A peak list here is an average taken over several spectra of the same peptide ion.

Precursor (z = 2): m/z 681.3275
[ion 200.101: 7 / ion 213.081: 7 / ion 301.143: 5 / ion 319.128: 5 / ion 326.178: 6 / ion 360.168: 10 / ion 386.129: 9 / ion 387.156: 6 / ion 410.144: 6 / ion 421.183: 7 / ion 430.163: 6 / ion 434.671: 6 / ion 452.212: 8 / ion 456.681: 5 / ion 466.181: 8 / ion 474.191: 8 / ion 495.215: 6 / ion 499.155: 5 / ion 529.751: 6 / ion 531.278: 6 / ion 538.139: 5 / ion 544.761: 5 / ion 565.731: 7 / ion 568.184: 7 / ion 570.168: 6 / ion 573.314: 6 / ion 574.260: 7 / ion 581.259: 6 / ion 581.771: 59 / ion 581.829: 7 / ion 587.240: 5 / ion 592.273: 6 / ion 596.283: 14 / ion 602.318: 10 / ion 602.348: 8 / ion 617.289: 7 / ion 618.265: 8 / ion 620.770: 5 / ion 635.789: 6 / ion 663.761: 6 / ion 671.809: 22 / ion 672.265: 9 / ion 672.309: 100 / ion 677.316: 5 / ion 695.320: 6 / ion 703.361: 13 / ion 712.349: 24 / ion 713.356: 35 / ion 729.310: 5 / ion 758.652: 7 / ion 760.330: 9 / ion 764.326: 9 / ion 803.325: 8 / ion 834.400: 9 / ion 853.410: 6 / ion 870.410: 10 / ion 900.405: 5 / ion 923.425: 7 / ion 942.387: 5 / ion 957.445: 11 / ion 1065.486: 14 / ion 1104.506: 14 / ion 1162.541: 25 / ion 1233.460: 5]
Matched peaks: 531.278 is y(5); 602.318 is y(6) +A; 703.361 is y(7) +T; 834.400 is y(8) +M; 1065.486 is y(11) +SGS; 1162.541 is y(12) +P; 581.771 is y(12)++; 617.289 is y(13)++ +A; 200.101 is b(2) +QA; 760.330 is b(8); 326.178 is y(3)-NH3; 452.212 is y(9)-H2O++; 672.309 is p-H2O++
Candidate sequences:
- QAPSGSMTASTPAR | 0.99
Mods: none | Theoretical neutral mass: 1360.6405 Da | Bonds covered: 7 of 13 | Order not fixed by the main ion series: S4-S6, S10-R14

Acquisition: Origin (species): Zea mays. The data were collected using CID fragmentation.